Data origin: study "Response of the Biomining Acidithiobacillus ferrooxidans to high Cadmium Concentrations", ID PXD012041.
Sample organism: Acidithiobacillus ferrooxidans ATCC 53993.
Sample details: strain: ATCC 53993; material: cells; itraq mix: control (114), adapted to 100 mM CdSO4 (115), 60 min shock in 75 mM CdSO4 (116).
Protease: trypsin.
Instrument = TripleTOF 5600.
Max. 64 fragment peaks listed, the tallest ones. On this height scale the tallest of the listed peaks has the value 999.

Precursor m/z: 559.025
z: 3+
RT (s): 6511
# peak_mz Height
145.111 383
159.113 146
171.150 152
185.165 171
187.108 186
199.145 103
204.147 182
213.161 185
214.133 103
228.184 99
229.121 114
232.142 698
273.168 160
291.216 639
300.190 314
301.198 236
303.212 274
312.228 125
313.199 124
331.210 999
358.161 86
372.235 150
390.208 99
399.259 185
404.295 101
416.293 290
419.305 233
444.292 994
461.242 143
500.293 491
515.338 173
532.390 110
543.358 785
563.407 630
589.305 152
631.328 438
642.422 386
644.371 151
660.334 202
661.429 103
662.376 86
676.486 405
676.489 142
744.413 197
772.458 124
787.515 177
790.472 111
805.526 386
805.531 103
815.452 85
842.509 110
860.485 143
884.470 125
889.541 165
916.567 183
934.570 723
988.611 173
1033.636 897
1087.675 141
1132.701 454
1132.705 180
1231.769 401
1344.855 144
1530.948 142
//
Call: [+144.1021]-SVIVVVEELK[+144.1021]K[+144.1021]
Estimated confidence: firm, 99%
Modifications: an iTRAQ 4-plex tag on the N-terminus, an iTRAQ 4-plex tag on K10 and an iTRAQ 4-plex tag on K11 | Chemical formula: C69[13C]9H139N16[15N]3O20 | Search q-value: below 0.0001 | Source protein: Chaperonin GroEL (groEL, B5EN19) | Precursor neutral mass: 1674.053 Da | Order not fixed by the main ion series: none
Fragment ions: 291.216 y1 | 563.407 y2 | 676.489 y3 | 805.531 y4 | 934.570 y5 | 1033.636 y6 | 1132.705 y7 | 1231.769 y8 | 1344.855 y9 | 232.142 b1 | 331.210 b2 | 444.292 b3 | 543.358 b4 | 642.422 b5 | 787.515 y4-H2O | 916.567 y5-H2O | 313.199 b2-H2O | 204.147 a1 | 303.212 a2 | 416.293 a3 | 312.228 int. VIV | 644.371 int. EELK[+144.1021]